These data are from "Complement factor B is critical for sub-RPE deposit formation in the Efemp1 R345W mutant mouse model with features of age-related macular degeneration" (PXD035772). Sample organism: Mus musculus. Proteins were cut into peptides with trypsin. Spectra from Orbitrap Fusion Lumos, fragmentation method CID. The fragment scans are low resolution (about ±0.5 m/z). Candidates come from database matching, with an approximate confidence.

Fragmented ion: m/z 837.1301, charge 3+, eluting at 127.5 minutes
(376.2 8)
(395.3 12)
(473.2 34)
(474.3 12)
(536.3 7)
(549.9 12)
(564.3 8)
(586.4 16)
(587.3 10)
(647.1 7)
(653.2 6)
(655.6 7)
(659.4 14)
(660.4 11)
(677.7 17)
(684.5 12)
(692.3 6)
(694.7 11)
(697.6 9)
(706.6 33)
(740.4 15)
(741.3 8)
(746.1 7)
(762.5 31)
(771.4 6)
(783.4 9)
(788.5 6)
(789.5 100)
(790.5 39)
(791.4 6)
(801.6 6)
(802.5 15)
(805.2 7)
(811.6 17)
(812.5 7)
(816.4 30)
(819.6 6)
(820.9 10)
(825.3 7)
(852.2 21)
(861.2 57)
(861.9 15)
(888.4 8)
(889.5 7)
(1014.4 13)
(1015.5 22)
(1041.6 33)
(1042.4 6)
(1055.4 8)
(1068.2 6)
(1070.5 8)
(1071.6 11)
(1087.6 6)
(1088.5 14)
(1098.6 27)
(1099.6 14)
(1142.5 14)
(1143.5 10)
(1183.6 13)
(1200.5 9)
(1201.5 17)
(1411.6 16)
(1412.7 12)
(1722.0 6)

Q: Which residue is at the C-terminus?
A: K, that is, lysine.

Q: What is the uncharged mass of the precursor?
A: 2508.368 Da, where the mass equals 3 times (m/z − 1.00728).

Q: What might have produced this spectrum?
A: (+229.16)-GPPTASPAM(+15.99)SPATPLVPGATSK(+229.16) - 0.90; (+229.16)-GPPTASP(+15.99)AMSPATPLVPGATSK(+229.16) - 0.10

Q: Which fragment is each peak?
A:
376.2: y1
395.3: y6²⁺
549.9: y9²⁺
653.2: b5
684.5: y12²⁺
692.3: y5
697.6: b13-H2O²⁺
706.6: b13²⁺
740.4: b6
741.3: b6 13C
746.1: b14-H2O²⁺
771.4: y6-H2O
789.5: y6
790.5: y6 13C
801.6: y14²⁺
802.5: b15-H2O²⁺
811.6: b15²⁺
819.6: b7-H2O
852.2: b16-H2O²⁺
861.2: b16²⁺
888.4: y7
1055.4: b9
1098.6: y9
1099.6: y9 13C
1142.5: b10
1143.5: b10 13C
1411.6: b13
1412.7: b13 13C

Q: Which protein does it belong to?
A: AMP deaminase 3 (Ampd3, O08739), residues 98 to 119.

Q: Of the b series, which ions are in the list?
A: b5, b6, b9, b10, b13, b15 and b16.

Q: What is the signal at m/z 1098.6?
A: The annotation at m/z 1098.6 is y9, which stands for the last 9 residues (PLVPGATSK), charge 1+.

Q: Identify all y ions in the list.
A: y1, y5, y6, y7, y9, y12 and y14.